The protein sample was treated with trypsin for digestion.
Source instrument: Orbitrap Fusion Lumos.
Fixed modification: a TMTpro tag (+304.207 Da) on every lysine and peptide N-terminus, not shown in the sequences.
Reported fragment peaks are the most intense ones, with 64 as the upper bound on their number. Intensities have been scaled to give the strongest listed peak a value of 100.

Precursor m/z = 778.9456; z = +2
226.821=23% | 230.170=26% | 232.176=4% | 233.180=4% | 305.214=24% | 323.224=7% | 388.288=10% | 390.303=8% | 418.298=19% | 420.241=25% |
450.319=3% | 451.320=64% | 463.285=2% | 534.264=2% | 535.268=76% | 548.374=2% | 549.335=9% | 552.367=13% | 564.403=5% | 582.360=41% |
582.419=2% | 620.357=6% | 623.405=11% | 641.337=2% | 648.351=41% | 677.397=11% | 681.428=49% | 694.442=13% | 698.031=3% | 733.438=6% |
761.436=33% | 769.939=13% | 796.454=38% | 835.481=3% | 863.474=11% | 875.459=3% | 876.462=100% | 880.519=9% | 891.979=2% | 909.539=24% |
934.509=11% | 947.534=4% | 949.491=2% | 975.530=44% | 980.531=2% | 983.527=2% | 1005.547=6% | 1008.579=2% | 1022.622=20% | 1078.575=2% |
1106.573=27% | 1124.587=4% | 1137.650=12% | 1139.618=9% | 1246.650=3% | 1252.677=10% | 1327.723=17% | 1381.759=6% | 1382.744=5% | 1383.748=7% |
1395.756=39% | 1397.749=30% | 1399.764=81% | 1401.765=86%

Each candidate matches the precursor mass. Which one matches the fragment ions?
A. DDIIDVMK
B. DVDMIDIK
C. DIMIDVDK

A

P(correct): 99%
Matched peaks: 305.214 tag ion, 420.241 b1, 451.320 y1, 535.268 b2, 582.360 y2, 620.357 a3, 648.351 b3, 681.428 y3, 733.438 a4, 761.436 b4, 769.939 p-H2O^2, 796.454 y4, 876.462 b5, 909.539 y5, 947.534 a6, 975.530 b6, 1022.622 y6, 1078.575 a7, 1106.573 b7, 1137.650 y7